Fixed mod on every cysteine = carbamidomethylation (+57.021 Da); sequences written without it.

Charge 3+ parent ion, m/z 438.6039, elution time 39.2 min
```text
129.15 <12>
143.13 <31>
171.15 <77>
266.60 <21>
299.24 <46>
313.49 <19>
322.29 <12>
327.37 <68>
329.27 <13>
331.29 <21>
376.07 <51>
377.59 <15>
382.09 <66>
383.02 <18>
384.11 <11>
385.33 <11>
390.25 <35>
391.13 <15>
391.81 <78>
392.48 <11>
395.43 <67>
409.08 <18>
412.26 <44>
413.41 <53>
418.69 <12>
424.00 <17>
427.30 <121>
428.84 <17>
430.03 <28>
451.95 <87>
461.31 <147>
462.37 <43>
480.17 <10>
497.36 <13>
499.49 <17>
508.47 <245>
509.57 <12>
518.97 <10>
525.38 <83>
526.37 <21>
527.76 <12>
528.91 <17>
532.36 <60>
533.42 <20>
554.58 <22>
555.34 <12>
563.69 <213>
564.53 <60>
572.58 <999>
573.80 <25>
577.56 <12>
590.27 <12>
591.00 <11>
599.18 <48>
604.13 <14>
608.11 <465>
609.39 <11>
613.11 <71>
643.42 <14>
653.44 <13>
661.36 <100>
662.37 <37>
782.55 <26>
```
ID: VAQLLKEAAKATA
ID confidence: 99%
Runners-up: none
PTMs: none; Molecular formula: C58H104N16O18; Bonds covered: 10 of 12
Peak labels:
- 390.25: y4
- 461.31: y5
- 532.36: y6
- 266.60: y6++
- 661.36: y7
- 331.29: y7++
- 395.43: y8++
- 451.95: y9++
- 508.47: y10++
- 572.58: y11++
- 608.11: y12++
- 171.15: b2
- 299.24: b3
- 412.26: b4
- 525.38: b5
- 327.37: b6++
- 782.55: b7
- 391.81: b7++
- 427.30: b8++
- 613.11: b12++
- 143.13: a2
- 563.69: y11-H2O++ or y11-NH3++
- 462.37: y5 isotope
- 526.37: b5 isotope
- 533.42: y6 isotope
- 662.37: y7 isotope

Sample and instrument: The sample: organism: Azotobacter chroococcum; strain: NCIMB 8003; material: cells. The proteins had been digested by trypsin. Data were collected with CID fragmentation on Orbitrap Fusion. Expect fragment mass errors of up to 0.5 m/z.